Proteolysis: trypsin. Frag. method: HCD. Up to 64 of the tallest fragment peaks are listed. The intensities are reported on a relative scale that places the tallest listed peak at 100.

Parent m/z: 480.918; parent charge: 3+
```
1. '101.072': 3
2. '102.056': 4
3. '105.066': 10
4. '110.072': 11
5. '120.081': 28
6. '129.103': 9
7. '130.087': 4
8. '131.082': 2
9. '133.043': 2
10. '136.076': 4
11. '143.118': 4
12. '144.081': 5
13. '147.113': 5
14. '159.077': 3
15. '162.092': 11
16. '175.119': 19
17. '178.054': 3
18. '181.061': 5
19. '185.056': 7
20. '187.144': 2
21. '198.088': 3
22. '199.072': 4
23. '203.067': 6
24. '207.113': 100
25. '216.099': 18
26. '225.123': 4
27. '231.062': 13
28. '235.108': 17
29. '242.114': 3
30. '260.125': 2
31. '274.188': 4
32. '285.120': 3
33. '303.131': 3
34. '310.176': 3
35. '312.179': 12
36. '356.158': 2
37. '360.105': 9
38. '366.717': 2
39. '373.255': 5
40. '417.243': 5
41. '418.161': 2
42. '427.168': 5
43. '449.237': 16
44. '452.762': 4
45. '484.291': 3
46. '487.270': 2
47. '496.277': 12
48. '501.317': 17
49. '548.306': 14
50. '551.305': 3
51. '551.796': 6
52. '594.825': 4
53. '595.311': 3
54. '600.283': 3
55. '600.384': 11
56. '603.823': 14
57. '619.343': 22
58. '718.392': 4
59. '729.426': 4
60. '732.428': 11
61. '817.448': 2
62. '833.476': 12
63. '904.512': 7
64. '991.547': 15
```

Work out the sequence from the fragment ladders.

The precursor is at m/z 480.918, its charge is 3+, and its neutral mass is 1439.732 Da.

y series | from C-terminus | start H2O + H+ (19.018):
y1 175.119: +156.101 = R
y2 312.179: +137.060 = H
y3 449.237: +137.058 = H
y4 548.306: +99.069 = V
y5 619.343: +71.037 = A
y6 732.428: +113.085 = L/I
y7 833.476: +101.048 = T
y8 904.512: +71.036 = A
y9 991.547: +87.035 = S
What remains between the final y ion and the whole peptide (MH+)? 449.19 = an unread stretch

Combined: [449.19 Da]SATLAVHHR. These steps give only the mass of each gap. Leu and Ile weigh the same, so both are written L.

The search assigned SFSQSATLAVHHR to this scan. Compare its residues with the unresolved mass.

SFSQ accounts for the 449.19 gap (calc. 449.191).
Total: 1439.727 Da calculated, 1439.732 Da from the precursor.

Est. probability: 99%
Ions assigned:
m/z 207.113: a2
m/z 120.081: imm F
m/z 619.343: y5
m/z 175.119: y1
m/z 216.099: int. SQ
m/z 235.108: b2
m/z 449.237: y3
m/z 991.547: y9
m/z 548.306: y4
m/z 603.823: y11^2
m/z 312.179: y2
m/z 496.277: y9^2
m/z 833.476: y7
m/z 110.072: imm H
m/z 732.428: y6
m/z 904.512: y8
m/z 551.796: y10-NH3^2
m/z 417.243: y7^2
m/z 452.762: y8^2
m/z 225.123: y3^2
m/z 551.305: y10-H2O^2
m/z 101.072: imm Q
m/z 159.077: int. SA
m/z 303.131: int. SQS
m/z 285.120: int. SQS-H2O
m/z 242.114: int. SAT-H2O
m/z 595.311: y11-NH3^2
m/z 198.088: int. SQ-H2O
m/z 310.176: y5^2
m/z 131.082: int. SA-CO
m/z 487.270: y9-H2O^2
m/z 260.125: int. SAT
m/z 366.717: y6^2